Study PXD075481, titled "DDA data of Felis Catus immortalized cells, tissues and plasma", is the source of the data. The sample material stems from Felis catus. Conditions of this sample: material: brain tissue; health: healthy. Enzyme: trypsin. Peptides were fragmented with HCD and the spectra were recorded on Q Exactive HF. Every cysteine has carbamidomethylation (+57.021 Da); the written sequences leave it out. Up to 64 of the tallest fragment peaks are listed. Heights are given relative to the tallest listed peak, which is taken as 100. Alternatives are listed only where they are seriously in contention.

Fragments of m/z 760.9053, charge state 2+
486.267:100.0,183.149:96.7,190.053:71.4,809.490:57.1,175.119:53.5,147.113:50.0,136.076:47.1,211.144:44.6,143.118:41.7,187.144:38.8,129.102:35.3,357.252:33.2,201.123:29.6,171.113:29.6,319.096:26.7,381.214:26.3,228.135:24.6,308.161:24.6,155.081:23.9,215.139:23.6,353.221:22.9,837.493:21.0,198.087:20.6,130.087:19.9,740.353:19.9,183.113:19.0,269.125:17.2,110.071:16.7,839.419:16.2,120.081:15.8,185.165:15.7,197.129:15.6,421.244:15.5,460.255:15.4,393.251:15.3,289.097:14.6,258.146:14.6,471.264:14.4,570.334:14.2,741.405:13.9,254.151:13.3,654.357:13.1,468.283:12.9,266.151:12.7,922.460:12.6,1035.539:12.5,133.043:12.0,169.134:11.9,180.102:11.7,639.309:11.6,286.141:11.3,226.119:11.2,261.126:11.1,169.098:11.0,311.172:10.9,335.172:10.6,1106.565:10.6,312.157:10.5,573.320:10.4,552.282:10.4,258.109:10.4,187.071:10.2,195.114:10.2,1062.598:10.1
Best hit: QVPILMVTSGGYQK (fairly high)
Mods: none
Elemental formula: C68H113N17O20S
Intensity explained: 19%
Backbone bonds with an ion: 6 of 13
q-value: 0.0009
Protein match: Histone deacetylase domain-containing protein (HDAC11, A0ABI7XDL4)
Location: 293-306
Fragment matches: 129.102 y1-H2O, 130.087 y1-NH3, 136.076 immonium Y, 147.113 y1, 228.135 b2, 258.146 y2-NH3, 308.161 b3-NH3, 421.244 b4-NH3, 552.282 y5, 639.309 y6, 740.353 y7, 839.419 y8